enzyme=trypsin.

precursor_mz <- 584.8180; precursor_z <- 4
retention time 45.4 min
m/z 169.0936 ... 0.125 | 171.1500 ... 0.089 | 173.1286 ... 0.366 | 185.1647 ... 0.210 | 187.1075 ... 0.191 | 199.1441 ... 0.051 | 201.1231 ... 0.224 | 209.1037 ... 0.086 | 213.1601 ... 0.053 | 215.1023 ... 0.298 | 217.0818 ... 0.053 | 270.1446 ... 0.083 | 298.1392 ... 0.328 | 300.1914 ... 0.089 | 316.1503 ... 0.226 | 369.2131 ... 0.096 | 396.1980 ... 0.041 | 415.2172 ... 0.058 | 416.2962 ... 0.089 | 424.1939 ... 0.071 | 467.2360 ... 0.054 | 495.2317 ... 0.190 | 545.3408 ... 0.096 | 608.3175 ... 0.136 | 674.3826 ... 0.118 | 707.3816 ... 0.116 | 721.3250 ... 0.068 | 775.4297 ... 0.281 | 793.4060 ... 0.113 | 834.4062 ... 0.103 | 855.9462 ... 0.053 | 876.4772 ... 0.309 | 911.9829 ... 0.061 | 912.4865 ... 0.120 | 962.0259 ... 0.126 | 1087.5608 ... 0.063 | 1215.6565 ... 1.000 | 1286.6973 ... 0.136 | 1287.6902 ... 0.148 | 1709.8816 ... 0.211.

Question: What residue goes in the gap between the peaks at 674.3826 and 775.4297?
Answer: They sit 101.0471 apart, and that matches threonine (T) (residue mass 101.0477).

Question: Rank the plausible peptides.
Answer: VDTVVISAQHAPEITTEELRK
P(correct): 0.99
Next best: none

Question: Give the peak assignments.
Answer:
171.1500,int(VV-CO)
173.1286,int(TV-CO)
185.1647,int(VI-CO)
187.1075,a2
199.1441,int(VV)
201.1231,int(TV)
209.1037,int(HA)
213.1601,int(VI)
215.1023,b2
217.0818,int(DT)
298.1392,b3-H2O
300.1914,int(TVV)
316.1503,b3
415.2172,b4
416.2962,y3
424.1939,int(SAQH)
545.3408,y4
674.3826,y5
775.4297,y6
876.4772,y7
911.9829,y16²⁺
912.4865,y16²⁺ 13C
1215.6565,y10
1286.6973,y11
1287.6902,y11 13C
1709.8816,y15

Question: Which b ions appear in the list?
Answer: b2, b3 and b4.

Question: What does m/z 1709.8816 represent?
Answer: Ion: y15. m/z: 1709.8816. Corresponds to the last 15 residues (SAQHAPEITTEELRK), charge 1+.